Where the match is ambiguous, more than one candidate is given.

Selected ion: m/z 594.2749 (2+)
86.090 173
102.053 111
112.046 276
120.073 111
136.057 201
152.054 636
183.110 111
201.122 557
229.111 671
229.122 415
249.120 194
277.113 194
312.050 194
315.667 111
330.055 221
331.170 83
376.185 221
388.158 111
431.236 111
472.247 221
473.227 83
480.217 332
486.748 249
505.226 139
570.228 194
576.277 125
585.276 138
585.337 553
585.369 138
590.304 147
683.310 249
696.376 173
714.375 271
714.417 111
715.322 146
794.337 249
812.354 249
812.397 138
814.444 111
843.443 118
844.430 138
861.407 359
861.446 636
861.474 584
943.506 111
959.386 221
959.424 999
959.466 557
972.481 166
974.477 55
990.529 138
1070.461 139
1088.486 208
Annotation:
  959.424 y8
  861.446 y8-H3PO4
  201.122 a2
  585.337 y6-H3PO4
  229.122 b2
  480.217 y8²⁺
  714.375 y7-H3PO4
  812.354 y7
  683.310 y6
  794.337 y7-H2O
  376.185 b3
  472.247 y5-H3PO4
  570.228 y5
  505.226 b4
  1070.461 y9-H2O
Likeliest peptide: VEFEIT(+79.97)NGAK
How sure: 99%
PTMs: phosphorylation on T6
Formula: C49H79N12O20P
Precursor mass error: +6.8 ppm
Bonds covered: 4 of 9
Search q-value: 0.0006
Source protein: Cold shock-like protein CspE (cspE, P0A974)
Protein's organism: Escherichia coli
Measured neutral mass: 1186.535 Da
Order not shown by the fragments: V1-E2, T6-K10

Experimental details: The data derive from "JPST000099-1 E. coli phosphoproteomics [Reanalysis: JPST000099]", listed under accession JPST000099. The biological source of the sample is Escherichia coli. Conditions of this sample: extract: phosphopeptide enrichment. Digestion enzyme: trypsin. These spectra were measured on TripleTOF 5600.